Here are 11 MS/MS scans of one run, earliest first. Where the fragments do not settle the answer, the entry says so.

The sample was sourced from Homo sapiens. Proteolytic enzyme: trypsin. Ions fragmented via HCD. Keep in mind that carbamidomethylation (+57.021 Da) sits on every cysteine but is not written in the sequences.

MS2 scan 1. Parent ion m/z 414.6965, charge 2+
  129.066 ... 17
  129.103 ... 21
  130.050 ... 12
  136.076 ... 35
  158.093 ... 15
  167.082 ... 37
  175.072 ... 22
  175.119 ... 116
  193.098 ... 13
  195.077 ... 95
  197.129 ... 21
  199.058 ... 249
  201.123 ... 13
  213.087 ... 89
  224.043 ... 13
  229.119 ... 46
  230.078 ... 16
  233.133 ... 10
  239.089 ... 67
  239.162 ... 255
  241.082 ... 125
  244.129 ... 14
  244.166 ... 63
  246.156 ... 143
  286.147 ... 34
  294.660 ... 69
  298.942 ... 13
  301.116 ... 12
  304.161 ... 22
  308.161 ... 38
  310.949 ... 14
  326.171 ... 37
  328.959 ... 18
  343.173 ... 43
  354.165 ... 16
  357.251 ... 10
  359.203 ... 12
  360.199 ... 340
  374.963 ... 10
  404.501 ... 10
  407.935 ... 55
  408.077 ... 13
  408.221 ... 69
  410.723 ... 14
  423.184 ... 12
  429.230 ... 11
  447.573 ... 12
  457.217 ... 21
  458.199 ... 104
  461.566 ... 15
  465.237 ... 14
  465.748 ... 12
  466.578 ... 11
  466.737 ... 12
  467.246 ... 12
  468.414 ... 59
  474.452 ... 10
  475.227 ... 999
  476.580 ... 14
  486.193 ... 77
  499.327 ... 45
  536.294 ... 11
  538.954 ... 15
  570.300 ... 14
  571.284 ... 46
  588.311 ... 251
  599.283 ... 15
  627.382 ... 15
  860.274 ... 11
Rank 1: (pyro)-QEIDNAR
Est. probability: 99%
Formula: C33H53N11O14; Bond coverage: 5 of 6
Peaks accounted for:
mz,ion
158.09,y1-NH3
175.12,y1
201.12,int. ID-CO
213.09,a2
229.12,int. ID
230.08,int. DN
241.08,b2
246.16,y2
286.15,y5-NH3 2+
294.66,y5 2+
301.12,int. DNA
326.17,a3
343.17,y3-NH3
354.17,b3
360.20,y3
457.22,y4-H2O
458.20,y4-NH3
475.23,y4
570.30,y5-H2O
571.28,y5-NH3
588.31,y5

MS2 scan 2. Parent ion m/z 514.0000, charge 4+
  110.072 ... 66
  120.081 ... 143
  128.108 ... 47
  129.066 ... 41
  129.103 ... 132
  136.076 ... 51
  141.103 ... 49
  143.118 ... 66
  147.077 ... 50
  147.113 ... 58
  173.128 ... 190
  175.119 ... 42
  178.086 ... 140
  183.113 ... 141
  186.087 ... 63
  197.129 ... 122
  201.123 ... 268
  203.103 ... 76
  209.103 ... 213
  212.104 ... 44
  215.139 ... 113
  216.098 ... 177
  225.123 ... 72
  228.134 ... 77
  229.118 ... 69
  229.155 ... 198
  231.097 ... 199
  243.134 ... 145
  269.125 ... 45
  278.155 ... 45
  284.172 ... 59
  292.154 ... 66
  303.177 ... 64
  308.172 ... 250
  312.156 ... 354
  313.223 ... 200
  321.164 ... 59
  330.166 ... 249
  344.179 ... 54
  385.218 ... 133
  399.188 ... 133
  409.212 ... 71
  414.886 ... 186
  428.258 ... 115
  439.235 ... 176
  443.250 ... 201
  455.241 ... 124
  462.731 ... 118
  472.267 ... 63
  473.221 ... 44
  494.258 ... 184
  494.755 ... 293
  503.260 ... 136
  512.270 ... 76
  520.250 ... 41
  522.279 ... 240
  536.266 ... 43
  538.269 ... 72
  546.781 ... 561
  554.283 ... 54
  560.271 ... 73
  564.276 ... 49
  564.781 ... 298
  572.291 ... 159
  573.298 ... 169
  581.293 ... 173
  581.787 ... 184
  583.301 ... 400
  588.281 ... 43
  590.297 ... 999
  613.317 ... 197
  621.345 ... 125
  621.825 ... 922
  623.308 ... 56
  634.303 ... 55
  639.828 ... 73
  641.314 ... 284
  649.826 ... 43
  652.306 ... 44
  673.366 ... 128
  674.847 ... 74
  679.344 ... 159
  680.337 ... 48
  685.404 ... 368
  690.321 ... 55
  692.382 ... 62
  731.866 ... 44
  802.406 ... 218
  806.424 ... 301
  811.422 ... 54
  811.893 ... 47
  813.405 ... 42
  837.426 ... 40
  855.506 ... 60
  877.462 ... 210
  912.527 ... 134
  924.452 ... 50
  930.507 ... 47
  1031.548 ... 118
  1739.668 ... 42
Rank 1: (carb)-VTELECVSSQANAVHTHK
Est. probability: 99%
Formula: C84H137N27O31S; Bond coverage: 12 of 17
Peaks accounted for:
mz,ion
110.07,imm. H
129.10,y1-H2O
147.11,y1
284.17,y2
308.17,int. AVH
344.18,int. TEL
385.22,y3
439.24,y8 2+
473.22,int. TELE
494.26,y9-H2O 2+
494.76,y9-NH3 2+
503.26,y9 2+
522.28,y4
538.27,y10-NH3 2+
546.78,y10 2+
581.29,y11-H2O 2+
581.79,y11-NH3 2+
590.30,y11 2+
621.35,y5
639.83,y12 2+
692.38,y6
806.42,y7
877.46,y8

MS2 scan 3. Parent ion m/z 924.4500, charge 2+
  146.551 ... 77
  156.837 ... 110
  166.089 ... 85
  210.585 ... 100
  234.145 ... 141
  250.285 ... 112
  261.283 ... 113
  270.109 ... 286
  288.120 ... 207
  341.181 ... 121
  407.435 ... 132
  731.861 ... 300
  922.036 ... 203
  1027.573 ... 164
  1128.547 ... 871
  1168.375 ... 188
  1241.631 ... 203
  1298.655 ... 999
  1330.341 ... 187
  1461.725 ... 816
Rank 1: AN(deam)TVYGLGFSSEHHLSK
Est. probability: 90%
Formula: C82H122N22O27; Bond coverage: 6 of 16
Peaks accounted for:
mz,ion
234.15,y2
270.11,b3-H2O
288.12,b3
1128.55,y10
1241.63,y11
1298.66,y12
1461.73,y13

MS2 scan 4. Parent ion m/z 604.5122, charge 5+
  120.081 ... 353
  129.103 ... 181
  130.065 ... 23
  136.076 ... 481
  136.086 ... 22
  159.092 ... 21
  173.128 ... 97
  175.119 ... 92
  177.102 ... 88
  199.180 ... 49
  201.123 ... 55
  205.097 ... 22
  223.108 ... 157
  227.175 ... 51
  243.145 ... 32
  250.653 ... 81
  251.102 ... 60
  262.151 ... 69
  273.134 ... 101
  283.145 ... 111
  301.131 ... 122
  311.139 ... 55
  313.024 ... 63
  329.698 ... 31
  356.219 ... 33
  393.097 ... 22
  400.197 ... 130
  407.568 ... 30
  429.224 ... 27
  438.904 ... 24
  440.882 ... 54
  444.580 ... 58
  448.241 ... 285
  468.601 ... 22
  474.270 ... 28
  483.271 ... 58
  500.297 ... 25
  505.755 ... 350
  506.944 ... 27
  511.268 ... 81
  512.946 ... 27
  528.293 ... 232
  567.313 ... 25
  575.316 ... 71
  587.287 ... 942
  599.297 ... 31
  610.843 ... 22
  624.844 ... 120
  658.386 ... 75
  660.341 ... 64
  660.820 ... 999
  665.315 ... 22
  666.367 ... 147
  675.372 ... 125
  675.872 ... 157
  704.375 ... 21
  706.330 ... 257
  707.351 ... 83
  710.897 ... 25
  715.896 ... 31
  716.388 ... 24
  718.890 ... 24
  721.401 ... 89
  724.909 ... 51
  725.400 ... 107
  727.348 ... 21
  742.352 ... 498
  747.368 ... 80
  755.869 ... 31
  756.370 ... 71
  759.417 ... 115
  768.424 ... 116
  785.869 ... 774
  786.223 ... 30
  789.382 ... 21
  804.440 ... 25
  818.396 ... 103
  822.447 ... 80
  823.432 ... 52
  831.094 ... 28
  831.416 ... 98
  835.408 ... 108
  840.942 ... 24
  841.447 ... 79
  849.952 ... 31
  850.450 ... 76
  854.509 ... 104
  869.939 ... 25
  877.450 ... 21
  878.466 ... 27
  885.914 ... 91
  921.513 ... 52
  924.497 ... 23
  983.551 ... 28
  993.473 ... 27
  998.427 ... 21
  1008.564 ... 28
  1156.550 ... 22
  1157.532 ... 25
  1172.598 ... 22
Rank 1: KNWVPTSKHAVTVSYFYDSTRNVYR
Est. probability: 99%
Formula: C138H204N38O39; Bond coverage: 13 of 24
Peaks accounted for:
mz,ion
120.08,imm. F
136.08,imm. Y
159.09,imm. W
173.13,int. VT-CO
175.12,y1
201.12,int. VT
223.11,int. SY-CO
243.15,b2
251.10,int. SY
273.13,int. NW-CO
283.15,int. YF-CO
301.13,int. NW
311.14,int. YF
400.20,int. NWV
429.22,b3
440.88,y10 3+
448.24,y7 2+
500.30,a4
505.76,y8 2+
511.27,b4-NH3
528.29,b4
575.32,b10 2+
587.29,y9 2+
624.84,b11 2+
660.82,y10 2+
666.37,b12-H2O 2+
675.37,b12 2+
675.87,b12 2+ iso1
715.90,b13-H2O 2+
716.39,b13-NH3 2+
724.91,b13 2+
742.35,y11 2+
759.42,b14-H2O 2+
768.42,b14 2+
785.87,y12 2+
831.09,y21 3+
835.41,y13 2+
840.94,b15-H2O 2+
841.45,b15-NH3 2+
849.95,b15 2+
924.50,b8-NH3
993.47,y8-NH3

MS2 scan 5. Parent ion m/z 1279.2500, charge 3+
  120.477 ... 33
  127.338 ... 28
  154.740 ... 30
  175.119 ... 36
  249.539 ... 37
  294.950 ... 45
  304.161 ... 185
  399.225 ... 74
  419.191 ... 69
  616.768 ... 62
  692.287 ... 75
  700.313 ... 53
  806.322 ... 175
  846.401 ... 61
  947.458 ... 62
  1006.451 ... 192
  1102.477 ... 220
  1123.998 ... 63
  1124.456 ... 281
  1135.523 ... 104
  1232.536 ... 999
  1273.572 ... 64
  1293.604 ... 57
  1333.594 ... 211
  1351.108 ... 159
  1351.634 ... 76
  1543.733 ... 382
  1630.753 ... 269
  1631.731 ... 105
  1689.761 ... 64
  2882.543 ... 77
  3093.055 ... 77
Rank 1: SQEKMELTSTPSQ(deam)ESAGGDLQSPLTPESINGTDDER
Est. probability: 60%
Could also be: SQEKMELTSTPSQESAGGDLQ(deam)SPLTPESINGTDDER [25%]; something unlisted [15%]
These differ only in where the modification sits.
Peaks accounted for for the first candidate:
mz,ion
175.12,y1
304.16,y2
399.23,int. SPLT
419.19,y3
616.77,y11 2+
692.29,y6
806.32,y7
846.40,b7
947.46,b8
1006.45,y9
1135.52,b10
1232.54,y11
1273.57,prec-NH3 3+
1293.60,b25-H2O 2+
1333.59,y12
1351.11,b26 2+
1543.73,y14
1630.75,y15

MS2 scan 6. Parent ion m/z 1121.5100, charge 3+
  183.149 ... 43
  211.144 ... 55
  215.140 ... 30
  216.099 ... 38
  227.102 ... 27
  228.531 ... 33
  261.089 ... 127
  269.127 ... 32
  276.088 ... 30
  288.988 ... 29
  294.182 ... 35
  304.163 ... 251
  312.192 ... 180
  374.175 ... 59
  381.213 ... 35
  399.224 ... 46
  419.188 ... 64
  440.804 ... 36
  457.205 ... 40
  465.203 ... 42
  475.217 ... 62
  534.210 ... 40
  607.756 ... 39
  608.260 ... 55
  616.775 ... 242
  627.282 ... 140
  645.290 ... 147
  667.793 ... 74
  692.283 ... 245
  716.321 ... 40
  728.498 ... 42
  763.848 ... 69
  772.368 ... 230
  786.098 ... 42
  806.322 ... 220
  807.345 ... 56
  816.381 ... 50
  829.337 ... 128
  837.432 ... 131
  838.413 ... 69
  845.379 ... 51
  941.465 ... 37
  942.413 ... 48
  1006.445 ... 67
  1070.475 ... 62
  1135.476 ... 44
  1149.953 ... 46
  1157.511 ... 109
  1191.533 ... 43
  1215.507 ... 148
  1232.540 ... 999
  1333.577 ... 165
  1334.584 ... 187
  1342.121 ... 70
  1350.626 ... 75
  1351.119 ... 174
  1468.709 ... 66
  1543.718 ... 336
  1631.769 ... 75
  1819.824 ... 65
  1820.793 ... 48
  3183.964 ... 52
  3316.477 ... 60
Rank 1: MELTSTPSQESAGGDLQSPLTPESINGTDDER
Est. probability: 90%
Formula: C136H220N38O59S; Bond coverage: 15 of 31
Peaks accounted for:
mz,ion
183.15,int. PL-CO
211.14,int. PL
215.14,int. LT
216.10,int. SQ
227.10,int. PE
261.09,b2
294.18,int. PLT-H2O
304.16,y2
312.19,int. PLT
374.18,b3
399.22,int. SPLT
419.19,y3
457.21,b4-H2O
475.22,b4
534.21,y4
607.76,y11-H2O 2+
608.26,y11-NH3 2+
616.78,y11 2+
645.29,b6-H2O
692.28,y6
763.85,y14-NH3 2+
772.37,y14 2+
806.32,y7
1006.45,y9
1135.48,y10
1191.53,b11
1215.51,y11-NH3
1232.54,y11
1333.58,y12
1334.58,y12 iso1
1342.12,y26-NH3 2+
1350.63,y26 2+
1351.12,y26 2+ iso1
1543.72,y14
1819.82,b18

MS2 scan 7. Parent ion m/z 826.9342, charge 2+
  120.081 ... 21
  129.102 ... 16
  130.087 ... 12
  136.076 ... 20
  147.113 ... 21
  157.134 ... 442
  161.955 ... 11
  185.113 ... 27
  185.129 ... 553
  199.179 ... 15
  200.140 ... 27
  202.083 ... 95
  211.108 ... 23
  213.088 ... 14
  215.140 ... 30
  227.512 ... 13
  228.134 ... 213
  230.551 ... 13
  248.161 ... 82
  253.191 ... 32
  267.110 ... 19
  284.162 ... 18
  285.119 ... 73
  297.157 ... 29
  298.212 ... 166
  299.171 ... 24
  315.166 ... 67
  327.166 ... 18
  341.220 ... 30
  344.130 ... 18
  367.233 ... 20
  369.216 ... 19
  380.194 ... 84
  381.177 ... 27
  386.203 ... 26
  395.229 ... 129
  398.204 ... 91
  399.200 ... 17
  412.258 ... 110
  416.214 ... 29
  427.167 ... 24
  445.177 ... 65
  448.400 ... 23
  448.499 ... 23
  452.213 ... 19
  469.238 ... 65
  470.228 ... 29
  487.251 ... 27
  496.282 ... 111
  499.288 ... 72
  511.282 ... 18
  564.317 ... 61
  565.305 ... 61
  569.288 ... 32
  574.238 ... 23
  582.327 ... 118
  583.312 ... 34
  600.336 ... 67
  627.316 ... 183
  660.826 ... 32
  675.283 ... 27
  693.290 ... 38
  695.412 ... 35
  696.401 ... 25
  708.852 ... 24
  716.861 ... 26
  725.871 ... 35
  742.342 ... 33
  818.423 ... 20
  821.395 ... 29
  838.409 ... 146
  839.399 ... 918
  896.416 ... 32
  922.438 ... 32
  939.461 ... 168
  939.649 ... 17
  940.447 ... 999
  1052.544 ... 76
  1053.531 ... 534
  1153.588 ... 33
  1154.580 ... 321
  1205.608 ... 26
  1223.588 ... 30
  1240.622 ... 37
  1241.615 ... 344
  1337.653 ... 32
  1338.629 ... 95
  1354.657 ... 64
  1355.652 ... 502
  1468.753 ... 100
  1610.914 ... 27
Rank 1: AIINSTITPN(deam)MTFTK
Est. probability: 99%
Formula: C73H121N17O24S; Bond coverage: 13 of 14
Peaks accounted for:
mz,ion
120.08,imm. F
129.10,y1-H2O
130.09,y1-NH3
147.11,y1
157.13,a2
185.13,b2
200.14,int. IN-CO
202.08,int. NS
213.09,int. PN(deam)
215.14,int. TI
228.13,int. IN
248.16,y2
297.16,int. INS-H2O
298.21,b3
315.17,int. INS
341.22,int. IIN
344.13,int. PN(deam)M
395.23,y3
412.26,b4
416.21,int. INST
445.18,int. TPN(deam)M
496.28,y4
499.29,b5
582.33,b6-H2O
583.31,b6-NH3
600.34,b6
627.32,y5
693.29,int. PN(deam)MTFT
695.41,b7-H2O
696.40,b7-NH3
725.87,y13-H2O 2+
742.34,y6
818.42,prec-NH3 2+
821.40,y7-H2O
839.40,y7
922.44,y8-H2O
940.45,y8
1053.53,y9
1154.58,y10
1223.59,y11-H2O
1240.62,b12-H2O
1241.62,y11
1337.65,y12-H2O
1338.63,y12-NH3
1355.65,y12
1468.75,y13

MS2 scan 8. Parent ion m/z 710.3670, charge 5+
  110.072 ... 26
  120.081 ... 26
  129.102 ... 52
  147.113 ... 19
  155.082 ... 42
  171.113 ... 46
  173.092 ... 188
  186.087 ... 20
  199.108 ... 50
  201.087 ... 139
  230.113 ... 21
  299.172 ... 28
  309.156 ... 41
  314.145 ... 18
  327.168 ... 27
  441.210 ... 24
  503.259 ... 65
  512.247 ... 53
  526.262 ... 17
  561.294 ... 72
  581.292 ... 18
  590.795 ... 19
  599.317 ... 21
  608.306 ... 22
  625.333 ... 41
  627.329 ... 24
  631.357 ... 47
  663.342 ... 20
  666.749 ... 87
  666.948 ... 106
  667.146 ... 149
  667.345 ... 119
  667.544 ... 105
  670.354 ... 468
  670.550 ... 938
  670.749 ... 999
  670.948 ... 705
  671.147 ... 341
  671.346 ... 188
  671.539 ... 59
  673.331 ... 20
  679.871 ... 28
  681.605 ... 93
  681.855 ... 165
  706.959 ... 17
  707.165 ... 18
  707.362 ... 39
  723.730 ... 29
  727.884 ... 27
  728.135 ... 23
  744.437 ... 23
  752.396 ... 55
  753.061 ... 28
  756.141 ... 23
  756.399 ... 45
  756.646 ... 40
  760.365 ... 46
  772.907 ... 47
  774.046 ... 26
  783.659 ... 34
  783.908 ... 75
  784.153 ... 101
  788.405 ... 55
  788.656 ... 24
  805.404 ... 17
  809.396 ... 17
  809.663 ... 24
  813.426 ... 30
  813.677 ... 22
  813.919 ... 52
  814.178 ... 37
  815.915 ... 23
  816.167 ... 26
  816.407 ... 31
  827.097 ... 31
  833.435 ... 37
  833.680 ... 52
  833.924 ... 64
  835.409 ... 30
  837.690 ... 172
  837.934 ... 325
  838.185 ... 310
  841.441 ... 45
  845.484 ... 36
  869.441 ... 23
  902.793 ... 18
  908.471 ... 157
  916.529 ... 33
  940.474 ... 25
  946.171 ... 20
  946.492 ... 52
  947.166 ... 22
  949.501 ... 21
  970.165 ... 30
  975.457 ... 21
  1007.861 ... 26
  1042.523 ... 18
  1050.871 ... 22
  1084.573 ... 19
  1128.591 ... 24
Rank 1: AEPTQNALPFSHSSAISKHWEAELATLKGNNAK
Est. probability: 99%
Formula: C156H243N45O50; Bond coverage: 16 of 32
Peaks accounted for:
mz,ion
110.07,imm. H
120.08,imm. F
129.10,y1-H2O
147.11,y1
173.09,a2
201.09,b2
503.26,y5
561.29,y15 3+
631.36,y6
670.35,y31 5+
670.55,y31 5+ iso1
670.75,y31 5+ iso2
670.95,y31 5+ iso3
671.35,y13-NH3 2+
679.87,y13 2+
706.96,prec-NH3 5+
707.17,prec-NH3 5+ iso1
707.36,prec-NH3 5+ iso2
744.44,y7
752.40,y21 3+
772.91,y14 2+
827.10,y23 3+
841.44,y15 2+
845.48,y8
908.47,y25 3+
916.53,y9
940.47,y17-NH3 2+
946.17,y26 3+
1007.86,y28 3+
1084.57,y20 2+

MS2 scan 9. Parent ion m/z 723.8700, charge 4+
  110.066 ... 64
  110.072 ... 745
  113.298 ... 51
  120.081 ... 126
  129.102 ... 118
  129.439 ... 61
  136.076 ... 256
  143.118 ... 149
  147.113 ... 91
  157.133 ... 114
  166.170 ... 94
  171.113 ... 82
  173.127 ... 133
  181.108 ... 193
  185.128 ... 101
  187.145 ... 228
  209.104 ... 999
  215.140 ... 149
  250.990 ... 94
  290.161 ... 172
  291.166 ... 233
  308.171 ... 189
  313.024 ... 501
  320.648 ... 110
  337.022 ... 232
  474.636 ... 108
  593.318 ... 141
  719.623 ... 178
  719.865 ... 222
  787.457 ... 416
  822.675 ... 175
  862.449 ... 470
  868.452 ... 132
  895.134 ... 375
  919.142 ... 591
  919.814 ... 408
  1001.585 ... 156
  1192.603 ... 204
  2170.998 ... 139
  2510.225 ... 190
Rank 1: HAVTVSYFYDSTRN(deam)VYRIISLDGSK
Est. probability: 35%
Could also be: HAVTVSYFYDSTRNVYRIISLDGSK isolated at M+1 [25%]; something unlisted [40%]
A deamidated peptide is hard to tell from a heavier isotope of the unmodified one.
Peaks accounted for for the first candidate:
mz,ion
110.07,imm. H
120.08,imm. F
129.10,y1-H2O
136.08,imm. Y
143.12,int. AV-CO
147.11,y1
171.11,int. AV
181.11,a2
209.10,b2
290.16,b3-H2O
291.17,y3
308.17,b3
719.62,prec-NH3 4+
862.45,y22 3+
919.14,y24 3+

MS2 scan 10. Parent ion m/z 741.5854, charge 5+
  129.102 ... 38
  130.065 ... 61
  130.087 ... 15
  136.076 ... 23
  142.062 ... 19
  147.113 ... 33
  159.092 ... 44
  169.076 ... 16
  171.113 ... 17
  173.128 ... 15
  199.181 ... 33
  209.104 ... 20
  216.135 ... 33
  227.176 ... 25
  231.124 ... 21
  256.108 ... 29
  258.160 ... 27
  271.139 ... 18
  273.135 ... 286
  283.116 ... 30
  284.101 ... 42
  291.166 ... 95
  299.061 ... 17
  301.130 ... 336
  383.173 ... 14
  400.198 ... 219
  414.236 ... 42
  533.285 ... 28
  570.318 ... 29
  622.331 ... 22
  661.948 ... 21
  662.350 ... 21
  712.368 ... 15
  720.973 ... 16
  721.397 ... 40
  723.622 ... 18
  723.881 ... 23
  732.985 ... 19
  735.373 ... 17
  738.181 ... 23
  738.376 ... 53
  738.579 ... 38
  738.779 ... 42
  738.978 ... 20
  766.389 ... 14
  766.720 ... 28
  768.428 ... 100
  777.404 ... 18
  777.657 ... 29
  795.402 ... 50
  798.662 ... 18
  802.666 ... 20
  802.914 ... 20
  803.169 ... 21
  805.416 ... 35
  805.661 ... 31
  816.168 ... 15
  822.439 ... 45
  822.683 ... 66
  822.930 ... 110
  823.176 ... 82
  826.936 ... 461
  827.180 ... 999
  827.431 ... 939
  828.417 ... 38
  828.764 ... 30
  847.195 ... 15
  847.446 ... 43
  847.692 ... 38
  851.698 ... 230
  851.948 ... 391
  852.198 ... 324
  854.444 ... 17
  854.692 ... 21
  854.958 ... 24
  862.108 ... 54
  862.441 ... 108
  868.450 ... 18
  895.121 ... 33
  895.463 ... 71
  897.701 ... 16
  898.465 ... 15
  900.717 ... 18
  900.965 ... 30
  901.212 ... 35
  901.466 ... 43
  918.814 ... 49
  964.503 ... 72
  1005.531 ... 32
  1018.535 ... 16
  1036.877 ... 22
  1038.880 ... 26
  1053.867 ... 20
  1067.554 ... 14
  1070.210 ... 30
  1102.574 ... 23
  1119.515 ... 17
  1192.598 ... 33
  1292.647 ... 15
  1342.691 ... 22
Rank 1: NWVPTSKHAVTVSYFYDSTRNVYRIISLDGSK
Est. probability: 90%
Formula: C168H255N45O50; Bond coverage: 13 of 31
Peaks accounted for:
mz,ion
129.10,y1-H2O
130.09,y1-NH3
136.08,imm. Y
147.11,y1
159.09,imm. W
216.14,y2-H2O
273.14,a2
283.12,b2-H2O
284.10,b2-NH3
291.17,y3
301.13,b2
383.17,b3-NH3
400.20,b3
414.24,int. PTSK
533.29,int. RNVY
570.32,y15 3+
622.33,int. PTSKHA
738.18,prec-NH3 5+
738.38,prec-NH3 5+ iso1
738.58,prec-NH3 5+ iso2
738.78,prec-NH3 5+ iso3
766.39,y19 3+
766.72,y19 3+ iso1
777.40,b14-NH3 2+
795.40,y20 3+
828.42,y21 3+
854.96,y15 2+
862.11,y22 3+
862.44,y22 3+ iso1
895.12,y23 3+
895.46,y23 3+ iso1
918.81,y24 3+
964.50,y25 3+
1067.55,y18 2+
1102.57,b10-H2O
1192.60,y20 2+
1292.65,y22 2+

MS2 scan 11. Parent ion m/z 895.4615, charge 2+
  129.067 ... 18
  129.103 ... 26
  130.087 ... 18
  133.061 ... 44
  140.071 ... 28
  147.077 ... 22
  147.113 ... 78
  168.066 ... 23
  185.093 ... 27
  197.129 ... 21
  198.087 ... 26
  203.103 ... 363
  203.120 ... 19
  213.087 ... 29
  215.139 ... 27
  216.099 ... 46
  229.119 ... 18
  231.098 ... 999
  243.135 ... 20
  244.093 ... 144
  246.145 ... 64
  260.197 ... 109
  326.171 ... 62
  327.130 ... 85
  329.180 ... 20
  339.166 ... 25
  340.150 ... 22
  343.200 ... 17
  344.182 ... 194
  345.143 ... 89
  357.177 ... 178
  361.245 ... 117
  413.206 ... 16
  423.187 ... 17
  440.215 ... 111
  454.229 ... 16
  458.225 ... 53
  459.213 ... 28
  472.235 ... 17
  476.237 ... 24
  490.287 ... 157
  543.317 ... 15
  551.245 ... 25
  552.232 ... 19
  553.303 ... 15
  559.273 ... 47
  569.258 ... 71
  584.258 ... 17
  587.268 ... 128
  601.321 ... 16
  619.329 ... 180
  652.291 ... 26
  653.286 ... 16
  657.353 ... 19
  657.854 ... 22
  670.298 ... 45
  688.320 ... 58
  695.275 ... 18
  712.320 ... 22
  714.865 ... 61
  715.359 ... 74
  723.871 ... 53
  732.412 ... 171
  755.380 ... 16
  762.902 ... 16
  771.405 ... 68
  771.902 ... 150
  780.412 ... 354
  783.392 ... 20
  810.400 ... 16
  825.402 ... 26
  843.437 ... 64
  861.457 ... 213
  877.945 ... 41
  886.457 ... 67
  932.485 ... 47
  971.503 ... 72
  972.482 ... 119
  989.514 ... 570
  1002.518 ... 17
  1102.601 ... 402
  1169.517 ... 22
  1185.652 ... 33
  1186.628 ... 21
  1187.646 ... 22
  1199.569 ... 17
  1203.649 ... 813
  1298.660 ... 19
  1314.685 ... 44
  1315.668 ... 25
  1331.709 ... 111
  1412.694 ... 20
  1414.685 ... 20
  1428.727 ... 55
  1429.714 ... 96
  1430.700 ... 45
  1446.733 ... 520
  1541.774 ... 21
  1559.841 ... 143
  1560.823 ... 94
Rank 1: TELNQ(deam)TIQELEETLK
Est. probability: 50%
Could also be: TELN(deam)QTIQELEETLK [50%]
These differ only in where the modification sits.
Peaks accounted for for the first candidate:
mz,ion
129.10,y1-H2O
130.09,y1-NH3
147.11,y1
197.13,int. TI-H2O
203.10,a2
213.09,b2-H2O
215.14,int. TI
216.10,int. NQ(deam)-CO
231.10,b2
243.14,int. EL
244.09,int. NQ(deam)
260.20,y2
326.17,b3-H2O
327.13,int. NQ(deam)T-H2O
339.17,int. ELN-H2O
343.20,int. TIQ
344.18,b3
345.14,int. NQ(deam)T
357.18,int. ELN
361.25,y3
440.22,b4-H2O
458.23,b4
490.29,y4
559.27,a5
569.26,b5-H2O
587.27,b5
601.32,y5-H2O
619.33,y5
670.30,b6-H2O
688.32,b6
714.87,y12-H2O 2+
715.36,y12-NH3 2+
723.87,y12 2+
732.41,y6
771.41,y13-H2O 2+
771.90,y13-NH3 2+
780.41,y13 2+
783.39,b7-H2O
861.46,y7
886.46,prec-H2O 2+
971.50,y8-H2O
972.48,y8-NH3
989.51,y8
1102.60,y9
1186.63,y10-NH3
1203.65,y10
1314.69,y11-H2O
1315.67,y11-NH3
1428.73,y12-H2O
1429.71,y12-NH3
1446.73,y12